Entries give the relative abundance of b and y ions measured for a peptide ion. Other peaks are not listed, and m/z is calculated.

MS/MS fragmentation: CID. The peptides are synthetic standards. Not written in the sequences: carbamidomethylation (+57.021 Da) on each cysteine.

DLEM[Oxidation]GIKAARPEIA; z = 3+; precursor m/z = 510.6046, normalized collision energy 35
203.14:1 <y2+>
229.12:8 <b2+>
328.69:1 <y6++>
332.18:1 <y3+>
358.16:1 <b3+>
364.21:1 <y7++>
402.20:2 <b7++>
428.26:7 <y8++>
429.23:3 <y4+>
437.72:3 <b8++>
473.24:4 <b9++>
484.80:1 <y9++>
505.20:1 <b4+>
513.31:1 <y10++>
551.29:5 <b10++>
562.22:1 <b5+>
585.34:3 <y5+>
586.83:6 <y11++>
599.82:1 <b11++>
651.35:100 <y12++>
656.37:3 <y6+>
664.34:26 <b12++>
675.30:4 <b6+>
707.89:1 <y13++>
720.88:83 <b13++>
727.41:4 <y7+>
803.40:1 <b7+>
855.50:1 <y8+>
874.43:1 <b8+>
945.47:1 <b9+>
968.59:1 <y9+>
1025.61:1 <y10+>
1101.57:1 <b10+>

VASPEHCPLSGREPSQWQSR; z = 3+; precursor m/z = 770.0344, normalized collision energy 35
258.14:4 <b3+>
262.15:2 <y2+>
288.65:1 <y4++>
311.15:1 <b6++>
352.68:1 <y5++>
355.20:2 <b4+>
390.21:1 <y3+>
391.17:1 <b7++>
396.19:1 <y6++>
439.69:1 <b8++>
444.72:2 <y7++>
484.24:2 <b5+>
496.24:1 <b9++>
509.24:1 <y8++>
539.75:1 <b10++>
568.26:1 <b11++>
576.29:4 <y4+>
587.29:1 <y9++>
615.80:8 <y10++>
621.30:8 <b6+>
646.31:16 <b12++>
659.32:12 <y11++>
704.35:5 <y5+>
710.84:13 <b13++>
715.86:5 <y12++>
764.39:45 <y13++>
781.33:7 <b7+>
791.38:2 <y6+>
802.88:1 <b15++>
844.40:100 <y14++>
866.91:3 <b16++>
888.43:24 <y7+>
912.93:97 <y15++>
959.95:4 <b17++>
977.45:18 <y16++>
991.47:4 <b9+>
1017.47:13 <y8+>
1067.49:1 <b19++>
1078.50:2 <b10+>
1105.01:11 <y19++>
1173.58:1 <y9+>
1430.71:1 <y12+>

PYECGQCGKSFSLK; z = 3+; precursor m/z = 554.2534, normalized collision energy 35
174.12:1 <y3++>
247.65:1 <y4++>
260.20:1 <y2+>
261.12:11 <b2+>
291.17:1 <y5++>
347.23:2 <y3+>
355.22:1 <y6++>
383.73:1 <y7++>
390.17:6 <b3+>
463.74:3 <y8++>
494.30:2 <y4+>
527.77:1 <y9++>
540.72:1 <b9++>
550.20:1 <b4+>
556.28:1 <y10++>
581.33:8 <y5+>
584.23:1 <b10++>
607.22:1 <b5+>
636.30:38 <y11++>
657.77:2 <b11++>
700.82:100 <y12++>
701.28:100 <b12++>
709.42:2 <y6+>
735.28:5 <b6+>
757.82:1 <b13++>
766.45:8 <y7+>
782.35:71 <y13++>
895.31:2 <b7+>
926.48:4 <y8+>
952.33:1 <b8+>
1054.54:1 <y9+>
1080.42:1 <b9+>
1111.56:1 <y10+>
1167.46:1 <b10+>
1271.59:1 <y11+>
1314.52:1 <b11+>
1400.63:1 <y12+>
1401.56:1 <b12+>

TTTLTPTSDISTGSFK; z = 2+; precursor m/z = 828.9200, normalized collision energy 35
294.18:1 <y2+>
304.15:1 <b3+>
381.21:1 <y3+>
417.23:2 <b4+>
438.23:3 <y4+>
471.23:1 <y9++>
518.28:10 <b5+>
521.76:1 <y10++>
539.28:2 <y5+>
570.28:2 <y11++>
615.33:1 <b6+>
620.81:4 <y12++>
626.31:5 <y6+>
677.35:1 <y13++>
716.38:1 <b7+>
727.87:9 <y14++>
739.40:2 <y7+>
778.40:1 <y15++>
803.41:1 <b8+>
854.43:3 <y8+>
918.44:1 <b9+>
941.46:2 <y9+>
1031.53:2 <b10+>
1042.51:3 <y10+>
1118.56:1 <b11+>
1139.56:100 <y11+>
1219.61:1 <b12+>
1240.61:29 <y12+>
1276.63:1 <b13+>
1353.69:3 <y13+>
1363.66:1 <b14+>
1454.74:2 <y14+>
1510.73:1 <b15+>

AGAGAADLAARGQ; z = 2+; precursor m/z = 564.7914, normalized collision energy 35
200.10:4 <b3+>
204.10:9 <y2+>
257.12:11 <b4+>
308.18:1 <y6++>
328.16:39 <b5+>
360.20:46 <y3+>
399.20:32 <b6+>
401.21:1 <y8++>
431.24:76 <y4+>
436.73:2 <y9++>
463.25:54 <b11++>
465.24:6 <y10++>
491.76:38 <b12++>
500.76:18 <y11++>
502.27:80 <y5+>
514.23:25 <b7+>
529.27:7 <y12++>
615.36:48 <y6+>
627.31:34 <b8+>
698.35:44 <b9+>
730.38:86 <y7+>
769.38:30 <b10+>
801.42:100 <y8+>
872.46:14 <y9+>
925.48:53 <b11+>
929.48:19 <y10+>
982.51:19 <b12+>
1000.52:1 <y11+>
1057.54:1 <y12+>

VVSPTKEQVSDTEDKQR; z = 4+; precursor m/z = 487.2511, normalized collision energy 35
175.12:1 <y1+>
199.14:100 <b2+>
216.14:3 <y3++>
273.65:9 <y4++>
286.18:23 <b3+>
303.18:3 <y2+>
306.69:1 <b6++>
326.82:1 <y8+++>
371.21:1 <b7++>
383.23:1 <b4+>
402.53:1 <y10+++>
431.27:2 <y3+>
435.24:2 <b8++>
446.21:3 <y7++>
489.73:2 <y8++>
521.93:7 <y13+++>
528.29:1 <b10++>
539.26:13 <y9++>
546.30:2 <y4+>
548.61:2 <b15+++>
603.29:2 <y10++>
612.37:2 <b6+>
616.31:76 <y16+++>
636.33:1 <b12++>
667.81:2 <y11++>
675.34:1 <y5+>
700.85:1 <b13++>
731.86:1 <y12++>
741.41:1 <b7+>
758.36:1 <b14++>
776.39:1 <y6+>
782.38:1 <y13++>
822.41:1 <b15++>
830.91:1 <y14++>
869.47:1 <b8+>
874.43:1 <y15++>
886.44:1 <b16++>
891.42:1 <y7+>
968.54:1 <b9+>
978.45:1 <y8+>
1077.52:1 <y9+>